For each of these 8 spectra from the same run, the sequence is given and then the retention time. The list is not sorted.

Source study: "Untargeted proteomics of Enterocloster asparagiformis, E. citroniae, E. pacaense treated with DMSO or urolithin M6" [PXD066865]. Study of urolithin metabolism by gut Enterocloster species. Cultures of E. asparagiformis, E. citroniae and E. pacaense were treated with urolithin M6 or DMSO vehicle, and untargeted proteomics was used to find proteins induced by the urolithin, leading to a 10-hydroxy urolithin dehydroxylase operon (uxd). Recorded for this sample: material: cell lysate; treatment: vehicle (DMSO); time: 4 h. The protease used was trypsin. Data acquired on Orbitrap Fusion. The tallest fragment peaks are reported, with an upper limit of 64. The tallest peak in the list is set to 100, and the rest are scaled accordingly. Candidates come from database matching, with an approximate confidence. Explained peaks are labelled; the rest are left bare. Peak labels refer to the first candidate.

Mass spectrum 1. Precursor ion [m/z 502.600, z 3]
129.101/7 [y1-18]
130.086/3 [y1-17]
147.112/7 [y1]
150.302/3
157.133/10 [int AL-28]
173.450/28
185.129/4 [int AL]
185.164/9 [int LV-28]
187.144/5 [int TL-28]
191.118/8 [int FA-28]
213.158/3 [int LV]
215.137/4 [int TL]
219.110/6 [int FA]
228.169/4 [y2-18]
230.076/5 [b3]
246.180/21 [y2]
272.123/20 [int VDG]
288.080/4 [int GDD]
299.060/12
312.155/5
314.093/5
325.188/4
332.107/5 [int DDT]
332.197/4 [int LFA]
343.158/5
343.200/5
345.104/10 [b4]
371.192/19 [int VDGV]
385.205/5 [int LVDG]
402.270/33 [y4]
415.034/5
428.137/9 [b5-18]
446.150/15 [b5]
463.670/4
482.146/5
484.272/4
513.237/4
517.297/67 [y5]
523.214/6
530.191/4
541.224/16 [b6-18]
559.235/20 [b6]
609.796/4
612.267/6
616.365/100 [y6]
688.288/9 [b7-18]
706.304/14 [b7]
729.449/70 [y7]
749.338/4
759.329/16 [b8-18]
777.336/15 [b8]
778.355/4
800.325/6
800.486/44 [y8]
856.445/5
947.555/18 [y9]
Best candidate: GGDDTLFALVDGVVK [99%]
Retention time: 143.9 min

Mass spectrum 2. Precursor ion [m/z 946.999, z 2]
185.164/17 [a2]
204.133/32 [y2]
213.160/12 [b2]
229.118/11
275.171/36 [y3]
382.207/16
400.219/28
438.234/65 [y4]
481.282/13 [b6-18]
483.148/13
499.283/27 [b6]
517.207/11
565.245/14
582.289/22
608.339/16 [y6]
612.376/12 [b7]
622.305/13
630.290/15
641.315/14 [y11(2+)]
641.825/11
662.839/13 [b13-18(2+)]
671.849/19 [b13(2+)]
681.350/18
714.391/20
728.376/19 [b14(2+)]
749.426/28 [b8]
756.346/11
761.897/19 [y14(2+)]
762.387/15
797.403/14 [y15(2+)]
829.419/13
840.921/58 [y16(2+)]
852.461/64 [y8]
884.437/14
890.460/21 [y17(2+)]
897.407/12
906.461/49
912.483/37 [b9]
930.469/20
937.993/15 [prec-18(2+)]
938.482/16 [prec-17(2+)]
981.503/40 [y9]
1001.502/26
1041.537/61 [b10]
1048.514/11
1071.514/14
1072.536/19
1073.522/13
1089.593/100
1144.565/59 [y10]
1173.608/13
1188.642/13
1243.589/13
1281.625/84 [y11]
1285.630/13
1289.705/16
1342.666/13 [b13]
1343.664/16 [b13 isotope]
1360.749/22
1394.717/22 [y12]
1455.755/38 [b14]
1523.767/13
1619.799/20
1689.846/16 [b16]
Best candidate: LVSAGAIHYEPFGIYAGK [99%]
Retention time: 103.2 min

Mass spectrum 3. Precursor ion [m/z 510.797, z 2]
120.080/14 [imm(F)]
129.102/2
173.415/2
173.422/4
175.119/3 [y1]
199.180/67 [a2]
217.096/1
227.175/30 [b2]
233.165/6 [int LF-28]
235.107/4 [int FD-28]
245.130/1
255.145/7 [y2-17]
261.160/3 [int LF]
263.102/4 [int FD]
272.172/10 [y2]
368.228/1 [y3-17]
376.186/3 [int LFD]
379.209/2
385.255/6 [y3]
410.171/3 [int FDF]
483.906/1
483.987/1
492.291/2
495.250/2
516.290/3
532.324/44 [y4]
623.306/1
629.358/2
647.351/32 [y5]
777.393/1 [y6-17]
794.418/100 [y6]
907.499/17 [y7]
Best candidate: ILFDFLPR [99%]
Retention time: 132.1 min

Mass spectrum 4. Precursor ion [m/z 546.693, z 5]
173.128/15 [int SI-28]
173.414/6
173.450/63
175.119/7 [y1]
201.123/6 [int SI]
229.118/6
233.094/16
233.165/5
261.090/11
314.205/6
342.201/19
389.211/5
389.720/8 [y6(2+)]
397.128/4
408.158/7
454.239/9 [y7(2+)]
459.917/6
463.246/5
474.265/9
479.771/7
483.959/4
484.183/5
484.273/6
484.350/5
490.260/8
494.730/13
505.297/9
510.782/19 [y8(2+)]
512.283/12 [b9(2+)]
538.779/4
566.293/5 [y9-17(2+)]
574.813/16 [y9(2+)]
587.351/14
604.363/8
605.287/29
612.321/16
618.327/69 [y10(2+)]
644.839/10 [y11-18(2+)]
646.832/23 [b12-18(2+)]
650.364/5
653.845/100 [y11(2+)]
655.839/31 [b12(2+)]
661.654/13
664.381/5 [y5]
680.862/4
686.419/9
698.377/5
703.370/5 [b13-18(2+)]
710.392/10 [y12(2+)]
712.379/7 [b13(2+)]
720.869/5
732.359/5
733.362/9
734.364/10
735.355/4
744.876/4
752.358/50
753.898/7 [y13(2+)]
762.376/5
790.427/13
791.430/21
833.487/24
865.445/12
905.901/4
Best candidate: RPDKDAQLVAESIASQLENRVSFR [99%]
Probably co-isolated: LADVDAFLGEVGTTVK (3+), giving 505.297 = y5, 604.363 = y6, 732.359 = b7, 790.427 = y8
Retention time: 125.6 min

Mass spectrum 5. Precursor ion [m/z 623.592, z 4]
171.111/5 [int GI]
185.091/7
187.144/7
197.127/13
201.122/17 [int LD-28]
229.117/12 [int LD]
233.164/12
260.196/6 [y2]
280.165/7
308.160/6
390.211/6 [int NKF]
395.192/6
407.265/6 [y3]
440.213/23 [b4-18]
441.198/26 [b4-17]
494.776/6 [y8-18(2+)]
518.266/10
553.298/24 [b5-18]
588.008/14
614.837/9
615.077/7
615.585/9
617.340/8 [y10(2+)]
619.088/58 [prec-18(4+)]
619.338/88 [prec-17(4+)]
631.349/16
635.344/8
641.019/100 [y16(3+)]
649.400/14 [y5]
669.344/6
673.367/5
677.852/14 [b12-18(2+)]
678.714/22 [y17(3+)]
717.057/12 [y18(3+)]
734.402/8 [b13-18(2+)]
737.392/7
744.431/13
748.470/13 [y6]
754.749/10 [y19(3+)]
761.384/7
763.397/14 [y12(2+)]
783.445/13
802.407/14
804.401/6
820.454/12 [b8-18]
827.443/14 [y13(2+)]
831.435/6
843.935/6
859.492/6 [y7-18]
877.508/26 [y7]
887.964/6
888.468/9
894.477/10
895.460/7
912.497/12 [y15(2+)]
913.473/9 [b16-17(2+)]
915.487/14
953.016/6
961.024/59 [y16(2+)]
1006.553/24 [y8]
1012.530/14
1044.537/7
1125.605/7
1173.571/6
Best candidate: QTLDIPGIKYENIEEVNKFIK [99%]
Retention time: 116.5 min

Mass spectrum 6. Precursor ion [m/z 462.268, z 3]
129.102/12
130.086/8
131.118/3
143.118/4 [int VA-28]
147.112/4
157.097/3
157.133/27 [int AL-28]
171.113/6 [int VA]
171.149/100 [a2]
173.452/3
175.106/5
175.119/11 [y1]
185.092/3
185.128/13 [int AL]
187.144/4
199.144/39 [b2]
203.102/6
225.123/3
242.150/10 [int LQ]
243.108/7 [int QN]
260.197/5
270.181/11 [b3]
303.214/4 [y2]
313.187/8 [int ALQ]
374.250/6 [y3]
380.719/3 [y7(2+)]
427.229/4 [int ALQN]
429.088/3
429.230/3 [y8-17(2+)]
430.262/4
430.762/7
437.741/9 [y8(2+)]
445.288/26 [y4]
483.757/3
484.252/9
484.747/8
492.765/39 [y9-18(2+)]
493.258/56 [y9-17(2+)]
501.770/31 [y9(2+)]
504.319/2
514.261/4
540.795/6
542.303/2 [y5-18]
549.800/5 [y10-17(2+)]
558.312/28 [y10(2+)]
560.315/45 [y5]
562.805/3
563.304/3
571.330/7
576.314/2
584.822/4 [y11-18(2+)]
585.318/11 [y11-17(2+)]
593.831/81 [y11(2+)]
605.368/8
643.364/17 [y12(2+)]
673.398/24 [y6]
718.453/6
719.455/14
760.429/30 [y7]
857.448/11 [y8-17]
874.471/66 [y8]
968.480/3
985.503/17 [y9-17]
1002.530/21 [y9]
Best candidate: VVALQNSIDAAKR [99%]
Retention time: 60.8 min

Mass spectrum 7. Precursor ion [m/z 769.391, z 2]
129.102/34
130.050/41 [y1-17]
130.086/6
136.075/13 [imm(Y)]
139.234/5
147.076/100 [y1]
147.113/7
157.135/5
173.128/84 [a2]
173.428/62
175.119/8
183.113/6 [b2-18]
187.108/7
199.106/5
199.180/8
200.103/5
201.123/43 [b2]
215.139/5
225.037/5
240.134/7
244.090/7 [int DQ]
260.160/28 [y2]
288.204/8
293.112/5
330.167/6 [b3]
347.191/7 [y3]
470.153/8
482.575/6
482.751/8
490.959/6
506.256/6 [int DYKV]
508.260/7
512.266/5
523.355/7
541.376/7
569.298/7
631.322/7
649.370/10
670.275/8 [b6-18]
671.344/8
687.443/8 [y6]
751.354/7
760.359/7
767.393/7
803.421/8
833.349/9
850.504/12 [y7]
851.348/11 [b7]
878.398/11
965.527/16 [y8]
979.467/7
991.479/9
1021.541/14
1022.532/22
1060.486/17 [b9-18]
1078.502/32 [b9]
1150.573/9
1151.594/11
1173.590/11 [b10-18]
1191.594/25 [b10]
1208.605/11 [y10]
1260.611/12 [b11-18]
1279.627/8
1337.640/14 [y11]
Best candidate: TVEDQDYKVISIQ [99%]
Retention time: 88.9 min

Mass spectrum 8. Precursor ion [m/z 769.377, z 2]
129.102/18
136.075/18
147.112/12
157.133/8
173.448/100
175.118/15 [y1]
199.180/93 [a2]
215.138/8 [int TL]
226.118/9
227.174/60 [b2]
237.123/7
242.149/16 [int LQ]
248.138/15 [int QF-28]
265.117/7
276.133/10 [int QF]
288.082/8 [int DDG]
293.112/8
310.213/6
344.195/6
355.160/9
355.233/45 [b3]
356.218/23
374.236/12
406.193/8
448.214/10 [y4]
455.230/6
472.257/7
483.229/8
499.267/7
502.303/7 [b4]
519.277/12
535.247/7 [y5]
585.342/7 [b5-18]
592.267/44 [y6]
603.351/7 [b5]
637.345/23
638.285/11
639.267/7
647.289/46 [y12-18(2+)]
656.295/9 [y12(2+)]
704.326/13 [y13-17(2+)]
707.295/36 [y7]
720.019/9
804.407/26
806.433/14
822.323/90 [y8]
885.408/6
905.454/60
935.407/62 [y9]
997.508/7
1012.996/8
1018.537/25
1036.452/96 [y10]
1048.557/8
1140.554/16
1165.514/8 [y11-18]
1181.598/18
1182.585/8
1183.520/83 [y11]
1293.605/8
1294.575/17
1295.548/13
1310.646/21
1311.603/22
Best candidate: LLQFTLDDGSGTDR [99%]
Retention time: 104.1 min